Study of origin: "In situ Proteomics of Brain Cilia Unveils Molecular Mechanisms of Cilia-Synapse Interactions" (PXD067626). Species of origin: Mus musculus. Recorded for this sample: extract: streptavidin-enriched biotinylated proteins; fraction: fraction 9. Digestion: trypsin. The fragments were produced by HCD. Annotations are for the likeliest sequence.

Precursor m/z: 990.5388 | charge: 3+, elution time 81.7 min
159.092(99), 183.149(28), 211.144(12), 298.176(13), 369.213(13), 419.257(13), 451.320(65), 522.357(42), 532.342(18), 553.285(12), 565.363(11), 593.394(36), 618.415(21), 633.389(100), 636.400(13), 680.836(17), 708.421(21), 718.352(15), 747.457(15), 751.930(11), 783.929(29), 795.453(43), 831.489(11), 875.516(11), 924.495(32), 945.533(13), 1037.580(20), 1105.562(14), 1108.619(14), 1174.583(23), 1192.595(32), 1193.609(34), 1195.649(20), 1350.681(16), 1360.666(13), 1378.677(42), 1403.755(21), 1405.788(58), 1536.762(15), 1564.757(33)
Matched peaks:
- y1 +K[TMTpro], 451.320
- y2 +N, 565.363
- y3 +A, 636.400
- y11^2, 783.929
- b3 +[TMTpro]-SLI, 618.415
- b4 +E, 747.457
- b5 +Q, 875.516
- b8 +C[Carbamidomethyl]SA, 1193.609
- b10 +PL, 1403.755
- y11-CH4SO^2, 751.930
- internal PSI, 298.176
- internal SAPL, 369.213
First choice: [TMTpro]-SLIEQC[Carbamidomethyl]SAPLPPSIFM[Oxidation]ELANK[TMTpro], fairly confident, 90%
Elemental formula: C120[13C]14H219N27[15N]4O39S2; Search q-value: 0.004; Source protein: Farnesyl pyrophosphate synthase (Fdps, Q920E5); Position in protein: 327-347; Species: Mus musculus; Order not fixed by the main ion series: S1-I3, C6-A8, P9-L10, P11-L18